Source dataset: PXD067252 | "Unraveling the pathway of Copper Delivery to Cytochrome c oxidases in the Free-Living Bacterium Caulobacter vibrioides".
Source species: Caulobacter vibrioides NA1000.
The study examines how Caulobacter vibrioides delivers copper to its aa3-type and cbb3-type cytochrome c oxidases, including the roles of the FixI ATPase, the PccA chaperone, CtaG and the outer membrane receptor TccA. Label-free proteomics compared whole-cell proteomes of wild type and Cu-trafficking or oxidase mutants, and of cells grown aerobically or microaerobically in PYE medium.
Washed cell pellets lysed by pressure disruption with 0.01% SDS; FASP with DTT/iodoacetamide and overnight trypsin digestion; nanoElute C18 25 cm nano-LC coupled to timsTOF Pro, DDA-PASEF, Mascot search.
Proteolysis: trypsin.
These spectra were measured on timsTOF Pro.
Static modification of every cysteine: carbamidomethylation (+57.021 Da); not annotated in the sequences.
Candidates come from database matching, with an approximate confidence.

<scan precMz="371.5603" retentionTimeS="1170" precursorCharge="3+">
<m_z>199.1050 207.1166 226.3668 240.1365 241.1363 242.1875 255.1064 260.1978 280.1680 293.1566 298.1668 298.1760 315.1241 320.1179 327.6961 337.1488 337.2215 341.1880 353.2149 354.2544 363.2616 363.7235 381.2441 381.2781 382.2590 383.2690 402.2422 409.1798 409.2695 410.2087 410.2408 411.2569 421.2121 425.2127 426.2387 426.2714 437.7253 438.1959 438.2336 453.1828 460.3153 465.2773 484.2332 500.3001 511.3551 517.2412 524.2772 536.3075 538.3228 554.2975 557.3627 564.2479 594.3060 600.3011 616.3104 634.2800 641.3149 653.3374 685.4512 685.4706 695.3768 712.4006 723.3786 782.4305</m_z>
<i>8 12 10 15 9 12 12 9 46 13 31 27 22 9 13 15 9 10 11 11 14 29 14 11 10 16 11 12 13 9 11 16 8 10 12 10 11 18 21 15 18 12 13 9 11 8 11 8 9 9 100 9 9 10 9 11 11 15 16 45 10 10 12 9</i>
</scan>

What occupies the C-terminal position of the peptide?
The residue is lysine (K).

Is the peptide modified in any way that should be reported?
No, none to report.

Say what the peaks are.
{"y(5)": 557.3627, "y(4)": 460.3153, "y(6)": 685.4512, "y(2)-H2O": 242.1875, "y(2)": 260.1978, "y(9)++": 500.3001, "b(4)-H2O": 410.2087}

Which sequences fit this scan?
IADQKPTVLK, 0.98

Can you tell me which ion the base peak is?
Identity of m/z 557.3627: y(5) - the last 5 residues (PTVLK), charge 1+.

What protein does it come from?
Vegetatible incompatibility protein HET-E-1 (CCNA_00326, A0A0H3C517), residues 162 to 171.

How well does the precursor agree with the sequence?
Since the calculated m/z is 371.5606, the error works out to -0.9 ppm.